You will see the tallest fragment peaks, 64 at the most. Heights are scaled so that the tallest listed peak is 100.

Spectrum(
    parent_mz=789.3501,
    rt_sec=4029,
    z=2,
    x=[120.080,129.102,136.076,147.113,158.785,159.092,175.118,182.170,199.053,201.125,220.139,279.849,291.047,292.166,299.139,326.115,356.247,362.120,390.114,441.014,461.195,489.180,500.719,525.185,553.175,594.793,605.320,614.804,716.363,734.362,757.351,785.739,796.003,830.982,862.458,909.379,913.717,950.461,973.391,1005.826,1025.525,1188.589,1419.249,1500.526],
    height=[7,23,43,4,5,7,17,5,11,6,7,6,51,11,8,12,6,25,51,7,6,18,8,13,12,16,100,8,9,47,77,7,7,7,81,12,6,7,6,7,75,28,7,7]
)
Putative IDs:
1) C[Pyro-carbamidomethyl]M[Oxidation]VYYKEPFWR - 90%
Modifications: cyclised carbamidomethylation on C1 and oxidation on M2
Calculated mass: 1576.6843 Da
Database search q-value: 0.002
Protein: Amine oxidase [flavin-containing] B (Maob, Q8BW75)
Protein's organism: Mus musculus
Order not fixed by the main ion series: C1-M2, P8-W10
Interpreted peaks: 120.080 (imm. F); 136.076 (imm. Y); 159.092 (imm. W); 175.118 (y1); 291.047 (b2); 292.166 (int(YK)); 326.115 (b3-CH4SO); 362.120 (a3); 390.114 (b3); 489.180 (b4-CH4SO); 525.185 (a4); 553.175 (b4); 594.793 (y8++); 605.320 (y4); 716.363 (y5-H2O); 734.362 (y5); 757.351 (p-CH4SO++); 862.458 (y6); 909.379 (b7-CH4SO); 973.391 (b7); 1025.525 (y7); 1188.589 (y8)

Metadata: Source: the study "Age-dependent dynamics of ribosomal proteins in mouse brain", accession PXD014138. Sample from Mus musculus. The peptides result from digestion with trypsin. The instrument used was Orbitrap Fusion.